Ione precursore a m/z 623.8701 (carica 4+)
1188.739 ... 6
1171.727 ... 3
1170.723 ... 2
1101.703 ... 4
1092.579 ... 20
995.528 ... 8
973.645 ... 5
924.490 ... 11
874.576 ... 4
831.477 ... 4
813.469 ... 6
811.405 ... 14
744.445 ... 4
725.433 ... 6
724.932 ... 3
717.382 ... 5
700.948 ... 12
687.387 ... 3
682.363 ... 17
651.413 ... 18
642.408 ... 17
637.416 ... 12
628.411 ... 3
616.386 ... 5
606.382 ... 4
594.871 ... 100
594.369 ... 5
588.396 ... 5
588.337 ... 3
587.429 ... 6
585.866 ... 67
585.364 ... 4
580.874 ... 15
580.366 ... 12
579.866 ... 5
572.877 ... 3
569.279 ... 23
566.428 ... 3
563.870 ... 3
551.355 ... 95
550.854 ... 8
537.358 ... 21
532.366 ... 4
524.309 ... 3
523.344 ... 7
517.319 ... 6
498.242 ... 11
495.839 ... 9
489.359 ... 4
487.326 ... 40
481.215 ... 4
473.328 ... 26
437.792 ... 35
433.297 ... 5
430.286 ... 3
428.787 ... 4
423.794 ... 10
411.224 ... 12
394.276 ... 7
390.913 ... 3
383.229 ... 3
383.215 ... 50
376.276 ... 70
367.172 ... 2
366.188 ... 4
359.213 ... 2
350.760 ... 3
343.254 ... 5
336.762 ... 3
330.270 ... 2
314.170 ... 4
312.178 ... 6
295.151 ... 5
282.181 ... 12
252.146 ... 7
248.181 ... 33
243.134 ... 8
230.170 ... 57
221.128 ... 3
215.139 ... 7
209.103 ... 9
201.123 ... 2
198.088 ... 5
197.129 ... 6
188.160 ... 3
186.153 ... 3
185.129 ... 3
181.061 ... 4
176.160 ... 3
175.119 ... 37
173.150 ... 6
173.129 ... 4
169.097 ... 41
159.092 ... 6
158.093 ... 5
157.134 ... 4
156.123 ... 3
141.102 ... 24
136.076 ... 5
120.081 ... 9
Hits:
* (tmt)-K(tmt)ISSVQSIVPALEIAN(deam)AHR, probability 99%
Elemental formula: C105[13C]8H192N28[15N]2O32
Theoretical neutral mass: 2491.4528 Da
Cleavages seen: 18 of 18
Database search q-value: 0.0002
Protein: 60 kDa heat shock protein, mitochondrial (Hspd1, P63038)
Location: 250-268
Species: Mus musculus
Observed mass: 2491.451 Da
Order not shown by the fragments: none
Peak labels: internal-PA-CO = 141.102; internal-AL-CO = 157.134; y1-NH3 = 158.093; internal-PA = 169.097; internal-IS-CO = 173.129; y1 = 175.119; internal-AL = 185.129; internal-VP = 197.129; internal-IS = 201.123; internal-AH = 209.103; internal-LE-CO = 215.139; intact tag = 230.170; internal-LE = 243.134; internal-PAL = 282.181; y2-NH3 = 295.151; y2 = 312.178; internal-ALE = 314.170; b2++ = 350.760; y3-NH3 = 366.188; y3 = 383.215; b3++ = 394.276; internal-PALE = 411.224; b4-H2O++ = 428.787; b4++ = 437.792; y4-NH3 = 481.215; b5++ = 487.326; y4 = 498.242; internal-PALEI = 524.309; b6++ = 551.355; y5 = 569.279; b7-H2O++ = 585.866; b1 = 587.429; b7++ = 594.871; b8-H2O++ = 642.408; b8++ = 651.413; y6 = 682.363; y13-H2O++ = 687.387; b9++ = 700.948; y7 = 811.405; b4 = 874.576; y8 = 924.490; b5 = 973.645; y9 = 995.528; y10 = 1092.579; b6 = 1101.703; b7-H2O = 1170.723; b7 = 1188.739

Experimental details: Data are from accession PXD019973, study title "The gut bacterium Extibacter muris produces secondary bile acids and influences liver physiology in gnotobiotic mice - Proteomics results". The sample comes from Mus musculus. Sample conditions: material: liver. Enzyme: trypsin. Instrument for these spectra: Q Exactive HF.